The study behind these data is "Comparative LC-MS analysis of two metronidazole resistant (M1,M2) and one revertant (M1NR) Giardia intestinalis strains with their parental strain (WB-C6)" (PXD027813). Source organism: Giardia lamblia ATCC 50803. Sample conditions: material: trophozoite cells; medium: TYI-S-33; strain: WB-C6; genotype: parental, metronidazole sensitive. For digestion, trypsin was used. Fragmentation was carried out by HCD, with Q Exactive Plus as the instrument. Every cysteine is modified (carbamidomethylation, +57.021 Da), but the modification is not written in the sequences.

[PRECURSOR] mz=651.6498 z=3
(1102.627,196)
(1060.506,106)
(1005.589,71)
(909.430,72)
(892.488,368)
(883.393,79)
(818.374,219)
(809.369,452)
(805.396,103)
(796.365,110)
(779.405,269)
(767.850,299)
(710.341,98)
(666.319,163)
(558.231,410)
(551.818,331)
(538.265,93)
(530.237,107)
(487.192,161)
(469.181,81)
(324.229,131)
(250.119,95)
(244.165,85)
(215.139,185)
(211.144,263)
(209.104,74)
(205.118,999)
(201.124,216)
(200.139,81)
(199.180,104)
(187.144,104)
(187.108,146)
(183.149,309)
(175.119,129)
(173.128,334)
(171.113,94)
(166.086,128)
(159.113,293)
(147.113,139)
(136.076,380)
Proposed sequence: DFSHAPLDITHANDTISV
ID confidence: 0.90
Modifications: none
Calculated monoisotopic mass: 1951.9276 Da
Precursor mass error: +0.0 ppm
Bonds covered: 7 of 17
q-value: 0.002
Protein match: Ribosomal protein L6 (GL50803_0017056, A8BNT5)
Protein positions: 36-53
Organism: Giardia intestinalis
Residues whose order the peaks leave open: D1-H4, P6-D8, I9-N13, S17-V18
Annotated peaks: 187.108 y2-H2O, 205.118 y2, 469.181 b4-H2O, 487.192 b4, 530.237 a5, 558.231 b5, 710.341 b13²⁺, 767.850 b14²⁺, 809.369 b15-H2O²⁺, 818.374 b15²⁺, 883.393 b8, 909.430 b17-H2O²⁺